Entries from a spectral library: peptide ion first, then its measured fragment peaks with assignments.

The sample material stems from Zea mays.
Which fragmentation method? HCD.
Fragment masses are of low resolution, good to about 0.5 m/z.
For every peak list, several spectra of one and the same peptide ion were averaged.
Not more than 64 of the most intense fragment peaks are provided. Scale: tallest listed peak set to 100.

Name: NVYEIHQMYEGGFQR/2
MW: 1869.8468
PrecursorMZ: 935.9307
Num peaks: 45
136.0 27 imm. Y
214.1 30 b2
234.2 4
293.2 23
302.3 10
342.2 7
359.2 18 b3-H2O
377.3 37 b3
379.3 12
406.2 8
413.3 16
506.3 46 b4
515.3 7
565.4 9
618.5 7
619.4 11 b5
627.0 47 y10^2+
671.4 9
683.4 19 y11^2+
693.5 22 y6
698.5 7
730.5 8
732.5 12
772.6 5
829.6 34 y13^2+
856.4 42 y7
857.6 15 y7 isotope
884.6 26 b7
947.5 39
987.5 65 y8
988.5 26 y8 isotope
1046.6 16
1098.5 15 y9-NH3
1115.6 86 y9
1116.5 35 y9 isotope
1174.6 12
1184.7 9
1252.6 100 y10
1253.7 51 y10 isotope
1365.8 30 y11
1366.8 13 y11 isotope
1459.8 7
1494.8 16 y12
1495.8 13 y12 isotope
1657.9 16 y13
Match confidence: very strong